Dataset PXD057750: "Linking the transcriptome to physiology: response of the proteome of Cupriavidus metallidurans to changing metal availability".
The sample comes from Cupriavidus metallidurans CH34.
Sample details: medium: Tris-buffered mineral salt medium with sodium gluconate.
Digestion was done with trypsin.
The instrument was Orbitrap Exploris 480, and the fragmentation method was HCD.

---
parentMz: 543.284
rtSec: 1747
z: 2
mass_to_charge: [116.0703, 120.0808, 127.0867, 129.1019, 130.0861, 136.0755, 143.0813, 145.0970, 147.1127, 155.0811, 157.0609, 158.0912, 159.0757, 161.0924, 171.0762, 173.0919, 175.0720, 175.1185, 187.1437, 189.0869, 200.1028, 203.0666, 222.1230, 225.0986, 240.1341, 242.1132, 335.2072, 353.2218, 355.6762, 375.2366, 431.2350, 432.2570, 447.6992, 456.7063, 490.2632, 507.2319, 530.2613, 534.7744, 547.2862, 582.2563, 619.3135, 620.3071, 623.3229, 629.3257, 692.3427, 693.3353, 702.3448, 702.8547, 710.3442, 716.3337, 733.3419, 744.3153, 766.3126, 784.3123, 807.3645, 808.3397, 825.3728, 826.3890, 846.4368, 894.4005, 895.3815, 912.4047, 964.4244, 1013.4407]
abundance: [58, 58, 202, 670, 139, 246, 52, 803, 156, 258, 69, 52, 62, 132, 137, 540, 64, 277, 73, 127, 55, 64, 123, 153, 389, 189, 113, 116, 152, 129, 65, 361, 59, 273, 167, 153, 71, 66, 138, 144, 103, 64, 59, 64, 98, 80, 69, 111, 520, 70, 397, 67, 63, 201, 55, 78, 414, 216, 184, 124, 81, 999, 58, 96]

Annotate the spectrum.
158.0912	y1-NH3
175.1185	y1
222.1230	b2-H2O
240.1341	b2
335.2072	b3-H2O
353.2218	b3
375.2366	y3
490.2632	y4
534.7744	precursor-NH3++
619.3135	y5
716.3337	y6-NH3
733.3419	y6
846.4368	y7

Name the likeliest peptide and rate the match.
* [Gln->pyro-Glu]-QKINEDVTR | 0.99